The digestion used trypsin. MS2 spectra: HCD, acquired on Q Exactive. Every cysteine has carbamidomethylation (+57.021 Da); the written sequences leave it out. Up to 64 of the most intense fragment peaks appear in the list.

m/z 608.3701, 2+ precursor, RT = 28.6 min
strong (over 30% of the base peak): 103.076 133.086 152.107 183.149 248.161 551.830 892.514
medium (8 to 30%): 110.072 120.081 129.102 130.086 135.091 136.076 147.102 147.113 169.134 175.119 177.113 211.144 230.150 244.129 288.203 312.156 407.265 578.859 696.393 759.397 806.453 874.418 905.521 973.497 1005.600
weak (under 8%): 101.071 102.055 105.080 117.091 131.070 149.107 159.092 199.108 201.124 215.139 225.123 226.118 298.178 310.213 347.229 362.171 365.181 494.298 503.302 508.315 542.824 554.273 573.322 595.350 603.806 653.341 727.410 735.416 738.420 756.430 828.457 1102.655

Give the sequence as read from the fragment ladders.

At charge 2+, a precursor m/z of 608.3701 gives a neutral mass of 1214.726 Da.

y-ion series, C-terminus onward, starting at 19.018 (water plus a proton):
y1 147.113: +128.095 = K
y2 248.161: +101.048 = T
y3 347.229: +99.068 = V
y4 494.298: +147.069 = F
y5 595.350: +101.052 = T
y6 696.393: +101.043 = T
y(n) 892.514: +196.121 = a gap, perhaps P + V
y(n) 1005.600: +113.086 = L/I
y(n) 1102.655: +97.055 = P
Delta mass, final y ion to intact peptide (MH+): 113.08 = L/I

The steps fix LPL<gap 196.121>TTFVTK, where a mass stands for residues that they leave open. Mass does not tell L from I, so L stands for either.

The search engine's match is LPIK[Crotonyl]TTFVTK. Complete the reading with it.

196.121 Da is K[Crotonyl], whose residues add up to 196.121.
Calculated mass 1214.727 Da; observed 1214.726 Da.

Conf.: very high, 99%
Explained peaks: 551.830 is y9++ | 183.149 is a2+ | 892.514 is y7+ | 248.161 is y2+ | 129.102 is y1-H2O+ | 211.144 is b2+ | 120.081 is Imm-F | 147.113 is y1+ | 696.393 is y6+ | 407.265 is PIK[Crotonyl] internal | 1005.600 is y8+ | 130.086 is y1-NH3+ | 230.150 is y2-H2O+ | 494.298 is y4+ | 595.350 is y5+ | 1102.655 is y9+ | 503.302 is y8++ | 347.229 is y3+ | 756.430 is PIK[Crotonyl]TTF internal | 542.824 is y9-H2O++ | 508.315 is PIK[Crotonyl]T internal | 298.178 is y5++